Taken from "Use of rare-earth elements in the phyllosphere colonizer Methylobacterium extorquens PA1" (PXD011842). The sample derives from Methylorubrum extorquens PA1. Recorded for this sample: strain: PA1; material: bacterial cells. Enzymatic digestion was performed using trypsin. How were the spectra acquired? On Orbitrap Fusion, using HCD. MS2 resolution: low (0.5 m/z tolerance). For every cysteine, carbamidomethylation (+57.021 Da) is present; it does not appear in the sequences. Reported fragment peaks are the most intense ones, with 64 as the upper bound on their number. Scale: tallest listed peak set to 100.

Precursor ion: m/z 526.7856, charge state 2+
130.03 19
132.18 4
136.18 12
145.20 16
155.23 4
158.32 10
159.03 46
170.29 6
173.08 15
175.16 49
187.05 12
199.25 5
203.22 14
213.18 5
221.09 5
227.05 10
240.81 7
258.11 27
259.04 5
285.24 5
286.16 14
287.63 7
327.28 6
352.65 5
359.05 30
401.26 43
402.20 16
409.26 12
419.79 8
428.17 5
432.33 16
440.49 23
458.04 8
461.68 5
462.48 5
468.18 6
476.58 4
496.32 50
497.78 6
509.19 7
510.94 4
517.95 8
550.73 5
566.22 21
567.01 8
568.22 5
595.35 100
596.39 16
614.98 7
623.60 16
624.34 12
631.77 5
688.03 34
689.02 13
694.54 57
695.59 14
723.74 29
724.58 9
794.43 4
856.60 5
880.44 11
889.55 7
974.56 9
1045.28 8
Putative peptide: TAWVVSPHR [99%]
Modifications: none; Calculated mass: 1051.5563 Da; Backbone bonds with an ion: 6 of 8; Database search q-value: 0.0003; Source protein: dTDP-4-dehydrorhamnose reductase (rfbD, A0AAX3WPJ2); Location: 148-156; Organism: Methylorubrum extorquens
Fragment assignments: 595.35: y5, 694.54: y6, 496.32: y4, 175.16: y1, 159.03: immonium W, 359.05: b3, 145.20: a2, 596.39: y5 M+1, 173.08: b2, 695.59: y6 M+1, 409.26: y3, 880.44: y7, 517.95: p-H2O 2+, 155.23: b2-H2O